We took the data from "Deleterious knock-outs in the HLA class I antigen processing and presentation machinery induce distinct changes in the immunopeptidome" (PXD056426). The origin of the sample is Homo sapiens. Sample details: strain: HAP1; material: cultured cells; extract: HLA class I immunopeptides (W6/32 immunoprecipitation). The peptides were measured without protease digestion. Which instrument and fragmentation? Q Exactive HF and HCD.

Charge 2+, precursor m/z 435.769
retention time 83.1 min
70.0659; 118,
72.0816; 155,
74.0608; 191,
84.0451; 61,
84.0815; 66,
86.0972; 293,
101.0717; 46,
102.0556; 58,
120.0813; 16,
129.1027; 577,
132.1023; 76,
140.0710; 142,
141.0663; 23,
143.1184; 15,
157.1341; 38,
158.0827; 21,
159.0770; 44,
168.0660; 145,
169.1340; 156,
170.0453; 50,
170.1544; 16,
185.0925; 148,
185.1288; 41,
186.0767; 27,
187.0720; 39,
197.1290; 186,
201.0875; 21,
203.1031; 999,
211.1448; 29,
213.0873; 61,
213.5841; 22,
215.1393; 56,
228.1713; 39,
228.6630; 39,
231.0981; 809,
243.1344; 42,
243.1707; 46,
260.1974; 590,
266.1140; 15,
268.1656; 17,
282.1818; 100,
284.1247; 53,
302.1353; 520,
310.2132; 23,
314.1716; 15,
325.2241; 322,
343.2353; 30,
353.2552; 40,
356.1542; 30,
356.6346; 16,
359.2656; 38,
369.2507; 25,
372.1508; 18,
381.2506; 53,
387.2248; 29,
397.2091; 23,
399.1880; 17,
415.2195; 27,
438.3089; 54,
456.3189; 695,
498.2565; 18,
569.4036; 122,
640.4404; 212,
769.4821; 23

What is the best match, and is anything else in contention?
{"TEALPVKL": "high"}

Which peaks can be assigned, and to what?
| m/z | ion |
|---|---|
| 70.0659 | Imm-P |
| 72.0816 | Imm-V |
| 74.0608 | a1 |
| 84.0451 | Imm-E-H2O |
| 84.0815 | Imm-K-NH3 |
| 86.0972 | Imm-L/I |
| 102.0556 | Imm-E |
| 132.1023 | y1 |
| 157.1341 | int(AL-CO) |
| 169.1340 | int(PV-CO) |
| 185.1288 | int(AL) |
| 197.1290 | int(PV) |
| 201.0875 | int(EA) |
| 203.1031 | a2 |
| 211.1448 | int(LP) |
| 213.0873 | b2-H2O |
| 228.1713 | int(VK) |
| 228.6630 | y4(2+) |
| 231.0981 | b2 |
| 243.1707 | y2-NH3 |
| 260.1974 | y2 |
| 282.1818 | int(ALP) |
| 284.1247 | b3-H2O |
| 302.1353 | b3 |
| 310.2132 | int(LPV) |
| 314.1716 | int(EAL) |
| 325.2241 | int(PVK) |
| 359.2656 | y3 |
| 381.2506 | int(ALPV) |
| 387.2248 | a4 |
| 397.2091 | b4-H2O |
| 415.2195 | b4 |
| 438.3089 | y4-H2O |
| 456.3189 | y4 |
| 569.4036 | y5 |
| 640.4404 | y6 |
| 769.4821 | y7 |